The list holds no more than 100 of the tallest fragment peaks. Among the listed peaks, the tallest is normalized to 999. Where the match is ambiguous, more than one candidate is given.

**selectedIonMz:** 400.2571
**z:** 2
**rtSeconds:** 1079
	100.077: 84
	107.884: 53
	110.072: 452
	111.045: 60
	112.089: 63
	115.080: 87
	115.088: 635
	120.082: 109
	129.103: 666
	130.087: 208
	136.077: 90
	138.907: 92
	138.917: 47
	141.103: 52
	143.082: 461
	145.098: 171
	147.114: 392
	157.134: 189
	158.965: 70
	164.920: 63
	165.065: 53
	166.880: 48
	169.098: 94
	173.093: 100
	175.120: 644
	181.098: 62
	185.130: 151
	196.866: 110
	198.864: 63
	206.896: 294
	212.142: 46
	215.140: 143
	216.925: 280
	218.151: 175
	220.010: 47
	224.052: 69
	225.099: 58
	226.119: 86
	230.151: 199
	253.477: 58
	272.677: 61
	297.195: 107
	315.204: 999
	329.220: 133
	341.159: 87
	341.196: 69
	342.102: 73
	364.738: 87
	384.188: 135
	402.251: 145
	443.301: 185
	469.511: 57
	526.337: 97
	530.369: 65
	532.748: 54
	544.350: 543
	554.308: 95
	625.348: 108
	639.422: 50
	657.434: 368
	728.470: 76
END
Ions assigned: 315.204 = y3 | 129.103 = y1-H2O | 115.088 = a2 | 544.350 = y5 | 143.082 = b2 | 147.114 = y1 | 657.434 = y6 | 130.087 = y1-NH3 | 230.151 = TK internal | 157.134 = AI-CO internal | 443.301 = y4 | 218.151 = y2 | 185.130 = AI internal | 215.140 = IT internal | 329.220 = y6++ | 297.195 = y3-H2O | 526.337 = y5-H2O | 169.098 = PA internal | 364.738 = y7++ | 728.470 = y7 | 272.677 = y5++ | 141.103 = PA-CO internal | 639.422 = y6-H2O | 212.142 = TK-H2O internal
Top candidate: AAITKPAK
Reliability: 99%
PTMs: none
Chemical formula: C36H66N10O10
Calculated mass: 798.4963 Da
Explained intensity: 59%
Neutral mass: 798.500 Da

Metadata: In terms of species, the sample is from Candida albicans. Conditions of this sample: material: isolated mitochondria; extract: FASP trypsin digest. Digestion of the proteins employed trypsin. Setup: LTQ Orbitrap Elite, HCD.